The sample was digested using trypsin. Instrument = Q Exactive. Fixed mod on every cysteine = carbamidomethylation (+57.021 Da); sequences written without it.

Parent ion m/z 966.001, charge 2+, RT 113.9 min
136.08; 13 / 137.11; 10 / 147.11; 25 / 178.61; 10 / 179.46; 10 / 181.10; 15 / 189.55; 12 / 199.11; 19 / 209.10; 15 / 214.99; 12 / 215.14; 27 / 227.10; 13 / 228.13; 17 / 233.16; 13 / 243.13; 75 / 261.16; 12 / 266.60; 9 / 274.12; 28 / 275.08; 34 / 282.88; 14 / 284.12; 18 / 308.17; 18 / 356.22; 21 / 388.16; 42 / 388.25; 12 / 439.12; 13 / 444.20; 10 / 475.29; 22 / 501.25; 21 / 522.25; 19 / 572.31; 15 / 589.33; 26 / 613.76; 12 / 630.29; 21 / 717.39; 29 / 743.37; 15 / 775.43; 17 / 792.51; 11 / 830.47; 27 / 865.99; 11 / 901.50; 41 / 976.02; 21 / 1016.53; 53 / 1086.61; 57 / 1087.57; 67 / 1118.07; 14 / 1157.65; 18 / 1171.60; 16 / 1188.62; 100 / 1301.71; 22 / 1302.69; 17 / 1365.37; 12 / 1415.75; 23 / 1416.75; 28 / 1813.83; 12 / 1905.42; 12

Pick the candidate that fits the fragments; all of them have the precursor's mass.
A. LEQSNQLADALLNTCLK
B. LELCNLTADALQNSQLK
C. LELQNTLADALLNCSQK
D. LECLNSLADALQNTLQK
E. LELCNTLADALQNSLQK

LELCNLTADALQNSQLK, candidate B. b and y ions with a match: 2 for A, 16 for B, 3 for C, 6 for D and 14 for E.

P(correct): 99%
Annotated peaks: 147.11 (y1); 215.14 (a2); 228.13 (internal NL); 243.13 (b2); 274.12 (internal LC); 275.08 (internal CN); 356.22 (b3); 388.16 (internal LCN); 388.25 (y3); 475.29 (y4); 501.25 (internal LCNL); 589.33 (y5); 630.29 (b5); 717.39 (y6); 743.37 (b6); 830.47 (y7); 901.50 (y8); 1016.53 (y9); 1087.57 (y10); 1171.60 (y11-NH3); 1188.62 (y11); 1301.71 (y12); 1415.75 (y13); 1416.75 (y13 iso1)